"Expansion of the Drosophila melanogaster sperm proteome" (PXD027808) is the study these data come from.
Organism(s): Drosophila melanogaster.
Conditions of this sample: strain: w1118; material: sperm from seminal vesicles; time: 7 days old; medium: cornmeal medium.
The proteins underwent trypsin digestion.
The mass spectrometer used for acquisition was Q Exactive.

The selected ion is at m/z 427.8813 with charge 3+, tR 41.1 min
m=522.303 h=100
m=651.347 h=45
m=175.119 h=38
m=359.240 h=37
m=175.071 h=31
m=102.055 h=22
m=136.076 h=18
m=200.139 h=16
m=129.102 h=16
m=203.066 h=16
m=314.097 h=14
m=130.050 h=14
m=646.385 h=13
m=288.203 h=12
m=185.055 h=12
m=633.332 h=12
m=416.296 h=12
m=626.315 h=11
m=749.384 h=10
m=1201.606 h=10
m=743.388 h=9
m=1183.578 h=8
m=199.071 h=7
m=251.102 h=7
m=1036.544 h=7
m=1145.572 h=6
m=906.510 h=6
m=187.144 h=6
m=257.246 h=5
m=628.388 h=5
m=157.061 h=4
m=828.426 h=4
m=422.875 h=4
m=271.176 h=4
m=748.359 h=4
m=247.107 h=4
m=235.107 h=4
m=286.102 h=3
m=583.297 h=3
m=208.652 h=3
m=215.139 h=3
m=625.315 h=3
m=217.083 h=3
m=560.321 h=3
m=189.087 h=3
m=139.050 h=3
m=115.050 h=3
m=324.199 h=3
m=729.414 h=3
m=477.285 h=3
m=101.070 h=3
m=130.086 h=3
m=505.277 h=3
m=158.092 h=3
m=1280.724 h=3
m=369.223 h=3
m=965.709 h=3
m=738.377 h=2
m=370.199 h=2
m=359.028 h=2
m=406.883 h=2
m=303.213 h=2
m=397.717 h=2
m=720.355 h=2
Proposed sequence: M(+15.99)NNLM(+15.99)TELKR (secure, 99%)
Modified residues: oxidation on M1 and oxidation on M5
Calculated mass: 1280.6217 Da
Bonds covered: 5 of 9
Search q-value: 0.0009
Source protein: Male fertility factor kl5 (kl-5, Q5LJN5)
Species: Drosophila melanogaster
Neutral mass: 1280.622 Da
Assignments: E immonium (102.06) | y1-17 (158.09) | y1 (175.12) | y3-17(2+) (200.14) | y3(2+) (208.65) | y2 (303.21) | y3 (416.30) | y5 (646.39) | y7 (906.51)